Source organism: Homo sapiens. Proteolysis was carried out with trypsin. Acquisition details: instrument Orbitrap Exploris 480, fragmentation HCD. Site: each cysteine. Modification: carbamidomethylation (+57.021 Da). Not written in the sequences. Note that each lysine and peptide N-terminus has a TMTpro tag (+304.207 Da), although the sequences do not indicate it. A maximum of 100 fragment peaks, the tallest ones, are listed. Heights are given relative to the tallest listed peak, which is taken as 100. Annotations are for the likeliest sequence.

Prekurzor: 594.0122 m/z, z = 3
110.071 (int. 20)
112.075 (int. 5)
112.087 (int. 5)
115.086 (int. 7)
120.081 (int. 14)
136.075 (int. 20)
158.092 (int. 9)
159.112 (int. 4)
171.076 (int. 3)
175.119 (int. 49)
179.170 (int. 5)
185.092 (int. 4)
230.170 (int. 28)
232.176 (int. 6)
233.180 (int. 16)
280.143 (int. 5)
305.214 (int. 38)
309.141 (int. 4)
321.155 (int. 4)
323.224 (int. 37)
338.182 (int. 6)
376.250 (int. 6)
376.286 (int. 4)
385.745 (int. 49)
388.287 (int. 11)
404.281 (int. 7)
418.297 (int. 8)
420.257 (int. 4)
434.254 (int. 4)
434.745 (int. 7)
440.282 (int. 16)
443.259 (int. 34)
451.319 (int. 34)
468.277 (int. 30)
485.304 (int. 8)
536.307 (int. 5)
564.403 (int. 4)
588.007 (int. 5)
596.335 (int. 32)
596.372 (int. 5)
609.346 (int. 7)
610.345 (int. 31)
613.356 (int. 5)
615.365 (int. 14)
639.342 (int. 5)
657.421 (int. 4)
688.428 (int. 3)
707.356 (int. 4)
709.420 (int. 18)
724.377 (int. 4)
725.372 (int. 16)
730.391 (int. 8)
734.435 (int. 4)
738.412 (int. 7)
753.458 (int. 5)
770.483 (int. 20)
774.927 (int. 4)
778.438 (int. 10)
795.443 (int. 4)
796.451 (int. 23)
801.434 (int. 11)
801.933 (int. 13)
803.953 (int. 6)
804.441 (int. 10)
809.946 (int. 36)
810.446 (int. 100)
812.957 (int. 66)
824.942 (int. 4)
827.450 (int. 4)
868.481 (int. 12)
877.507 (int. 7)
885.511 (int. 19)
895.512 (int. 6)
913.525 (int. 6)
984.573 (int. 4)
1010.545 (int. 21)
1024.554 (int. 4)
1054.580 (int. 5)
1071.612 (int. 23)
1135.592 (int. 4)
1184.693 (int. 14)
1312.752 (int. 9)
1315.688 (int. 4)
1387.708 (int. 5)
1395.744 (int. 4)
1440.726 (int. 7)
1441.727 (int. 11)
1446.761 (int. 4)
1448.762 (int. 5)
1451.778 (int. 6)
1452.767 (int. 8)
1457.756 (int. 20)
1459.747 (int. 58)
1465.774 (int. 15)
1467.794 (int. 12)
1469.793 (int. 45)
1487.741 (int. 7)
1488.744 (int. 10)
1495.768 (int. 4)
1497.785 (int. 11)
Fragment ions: 112.087 -> R-NH3 immonium, 136.075 -> Y immonium, 158.092 -> y1-NH3, 175.119 -> y1, 305.214 -> cleaved tag, 321.155 -> y2-NH3, 338.182 -> y2, 385.745 -> y3²⁺, 434.745 -> y4-NH3²⁺, 440.282 -> a1, 443.259 -> y4²⁺, 468.277 -> b1, 536.307 -> y6²⁺, 588.007 -> parent-H2O³⁺, 596.335 -> b2, 709.420 -> b3, 734.435 -> internal SVN(deam)K, 753.458 -> y3-NH3, 770.483 -> y3, 778.438 -> b4-H2O, 796.451 -> b4, 868.481 -> y4-NH3, 877.507 -> b5-H2O, 885.511 -> y4, 895.512 -> b5, 984.573 -> y5, 1010.545 -> b6, 1054.580 -> y6-NH3, 1071.612 -> y6, 1184.693 -> y7, 1312.752 -> y8
Best match: YQISVN(deam)KYR
Estimated confidence: confident
PTMs: deamidation on N6; Elemental formula: C69[13C]14H132N16[15N]4O22; Share of listed intensity explained: 37%; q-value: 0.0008; Measured neutral mass: 1779.015 Da; Residues the ladder does not order: none